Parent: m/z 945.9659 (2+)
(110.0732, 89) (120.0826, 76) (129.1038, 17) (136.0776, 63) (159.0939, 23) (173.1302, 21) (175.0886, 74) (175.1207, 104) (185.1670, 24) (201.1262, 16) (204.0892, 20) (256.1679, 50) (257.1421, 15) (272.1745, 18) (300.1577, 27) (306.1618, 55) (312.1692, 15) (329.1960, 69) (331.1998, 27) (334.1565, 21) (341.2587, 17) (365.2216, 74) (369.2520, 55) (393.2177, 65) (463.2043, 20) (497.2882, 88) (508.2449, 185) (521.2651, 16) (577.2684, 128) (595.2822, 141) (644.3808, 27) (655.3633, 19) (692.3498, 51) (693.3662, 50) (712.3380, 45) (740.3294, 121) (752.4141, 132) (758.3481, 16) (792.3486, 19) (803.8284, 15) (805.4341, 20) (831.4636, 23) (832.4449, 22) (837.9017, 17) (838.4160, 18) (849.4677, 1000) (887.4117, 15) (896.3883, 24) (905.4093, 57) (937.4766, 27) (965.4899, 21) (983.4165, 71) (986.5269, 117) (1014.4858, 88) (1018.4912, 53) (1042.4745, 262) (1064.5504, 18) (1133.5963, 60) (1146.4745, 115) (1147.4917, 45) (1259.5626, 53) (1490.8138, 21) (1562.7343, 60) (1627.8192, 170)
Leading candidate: [Gln->pyro-Glu]-QPALDSYFHPPGTPAPGR
Confidence: 99%
Modified residues: cyclisation to pyroglutamate on the N-terminus
Source protein: Interleukin-17 receptor C (IL17RC, Q8NAC3)
Protein positions: 760-777
Species: Homo sapiens
Neutral mass: 1889.917 Da
Order not shown by the fragments: Q1-L4, G12-T13, P14-A15, P16-G17
Matched peaks: imm(H) 110.0732; imm(F) 120.0826; imm(Y) 136.0776; y1 175.1207; ALD internal 300.1577; y3-17 312.1692; y3 329.1960; a4 365.2216; b4 393.2177; y5 497.2882; b5 508.2449; b6-18 577.2684; b6 595.2822; y7 655.3633; y13(2+) 692.3498; b7-18 740.3294; y8 752.4141; b7 758.3481; y9-18 831.4636; y9-17 832.4449; y9 849.4677; b8-18 887.4117; b8 905.4093; y10 986.5269; b9 1042.4745; y11 1133.5963; b15 1562.7343

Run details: Sample species: Homo sapiens. Method used for fragmentation: HCD.